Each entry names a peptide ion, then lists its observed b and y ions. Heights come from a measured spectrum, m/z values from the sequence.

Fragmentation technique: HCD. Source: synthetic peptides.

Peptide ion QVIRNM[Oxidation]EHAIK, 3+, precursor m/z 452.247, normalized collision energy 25
147.113 <35> y1
228.134 <6> b2
260.197 <12> y2
331.234 <6> y3
468.293 <12> y4
507.761 <35> y8^2
512.753 <6> b8^2
548.272 <18> b9^2
564.303 <100> y9^2
604.814 <6> b10^2
613.837 <24> y10^2

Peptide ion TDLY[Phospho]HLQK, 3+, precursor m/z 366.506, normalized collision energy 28
147.113 <100> y1
217.082 <21> b2
263.161 <7> y4^2
275.171 <20> y2
384.676 <47> y5^2
388.255 <34> y3
441.218 <50> y6^2
498.731 <35> y7^2
525.314 <38> y4
768.344 <77> y5

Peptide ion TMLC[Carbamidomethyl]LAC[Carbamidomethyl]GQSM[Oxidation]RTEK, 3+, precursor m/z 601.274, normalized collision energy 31
147.113 <11> y1
233.095 <57> b2
276.155 <2> y2
346.180 <8> b3
377.203 <2> y3
476.729 <3> y8^2
506.210 <3> b4
533.304 <3> y4
556.745 <14> y9^2
592.263 <32> y10^2
648.805 <43> y11^2
680.340 <2> y5
728.821 <79> y12^2
767.372 <5> y6
785.363 <100> y13^2
850.883 <6> y14^2
895.430 <2> y7
952.452 <9> y8
1112.482 <8> y9
1183.519 <8> y10
1296.604 <3> y11

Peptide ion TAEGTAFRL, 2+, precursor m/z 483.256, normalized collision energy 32
132.102 <2> y1
173.092 <61> b2
288.203 <7> y2
302.135 <4> b3
304.182 <1> y5^2
359.156 <1> b4
435.271 <20> y3
506.309 <20> y4
607.356 <16> y5
664.378 <82> y6
793.420 <100> y7
864.457 <13> y8

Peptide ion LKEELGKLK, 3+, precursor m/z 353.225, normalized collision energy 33
147.113 <55> y1
223.160 <6> y4^2
242.186 <31> b2
250.639 <2> b4^2
260.197 <64> y2
279.702 <9> y5^2
371.229 <14> b3
388.292 <15> y3
399.740 <21> b7^2
408.745 <4> y7^2
445.313 <100> y4
472.792 <17> y8^2
500.271 <16> b4
558.397 <40> y5
670.377 <16> b6
687.440 <24> y6
798.472 <13> b7
816.483 <35> y7

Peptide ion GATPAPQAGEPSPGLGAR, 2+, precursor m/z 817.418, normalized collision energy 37
129.066 <3> b2
175.119 <6> y1
230.114 <7> b3
246.156 <1> y2
303.178 <6> y3
327.166 <2> b4
398.203 <3> b5
416.262 <2> y4
473.283 <2> y5
570.336 <16> y6
618.820 <23> y13^2
623.315 <1> b7
654.339 <1> y14^2
657.368 <4> y7
754.421 <100> y8
883.463 <7> y9
940.485 <39> y10
1011.522 <47> y11
1139.580 <8> y12
1236.633 <52> y13
1307.670 <8> y14
1404.723 <8> y15